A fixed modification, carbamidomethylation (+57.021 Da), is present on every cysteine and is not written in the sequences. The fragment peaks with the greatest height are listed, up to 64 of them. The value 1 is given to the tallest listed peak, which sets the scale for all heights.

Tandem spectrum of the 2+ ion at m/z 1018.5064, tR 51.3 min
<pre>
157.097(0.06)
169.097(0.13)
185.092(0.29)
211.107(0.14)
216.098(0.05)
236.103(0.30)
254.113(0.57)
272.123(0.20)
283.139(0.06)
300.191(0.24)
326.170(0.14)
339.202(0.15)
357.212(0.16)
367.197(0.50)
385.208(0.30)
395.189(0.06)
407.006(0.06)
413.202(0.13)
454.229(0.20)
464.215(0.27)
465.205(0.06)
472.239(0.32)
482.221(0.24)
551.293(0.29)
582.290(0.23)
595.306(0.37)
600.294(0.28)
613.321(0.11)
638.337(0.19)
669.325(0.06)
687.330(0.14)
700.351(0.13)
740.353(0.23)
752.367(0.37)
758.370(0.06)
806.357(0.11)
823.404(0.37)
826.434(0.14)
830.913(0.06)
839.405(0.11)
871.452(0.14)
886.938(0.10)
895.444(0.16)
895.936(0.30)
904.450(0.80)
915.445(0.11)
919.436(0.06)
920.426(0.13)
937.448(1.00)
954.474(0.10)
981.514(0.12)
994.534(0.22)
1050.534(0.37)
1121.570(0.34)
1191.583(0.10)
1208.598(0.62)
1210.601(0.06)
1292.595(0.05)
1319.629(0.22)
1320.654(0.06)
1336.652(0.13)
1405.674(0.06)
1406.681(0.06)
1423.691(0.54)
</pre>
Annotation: 937.448 -> y10, 904.450 -> y19 2+, 1208.598 -> y13, 254.113 -> int PSS-H2O, 1423.691 -> y15, 595.306 -> b6-H2O, 1050.534 -> y11, 752.367 -> y8, 823.404 -> y9, 1121.570 -> y12, 472.239 -> int PSSLS, 895.936 -> y19-NH3 2+, 385.208 -> a4, 551.293 -> y6, 185.092 -> int PS, 600.294 -> int PSSLSQ, 482.221 -> b5-H2O, 300.191 -> y3, 1319.629 -> y14-NH3, 272.123 -> int PSS, 895.444 -> y19-H2O 2+, 357.212 -> y4, 339.202 -> y4-H2O, 211.107 -> b2-H2O, 326.170 -> b3, 920.426 -> y10-NH3, 169.097 -> int PA, 700.351 -> b7, 413.202 -> b4, 1336.652 -> y14, 915.445 -> b9, 613.321 -> b6, 1191.583 -> y13-NH3, 1406.681 -> y15-H2O isotope, 157.097 -> int PS-CO, 395.189 -> b4-H2O, 919.436 -> y10-H2O, 1405.674 -> y15-H2O, 283.139 -> int GGPA, 216.098 -> int SQ
Top candidate: (ac)-SVPSSLSQSAINANSHGGPAL (confident)
Monoisotopic mass: 2034.9970 Da
Precursor error: +0.6 ppm
Organism: Homo sapiens
Neutral mass: 2034.998 Da
Order not shown by the fragments: S1-V2, S5-L6, N14-S15, H16-G17, P19-L21

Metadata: Origin (species): Homo sapiens. Fragmentation used: HCD.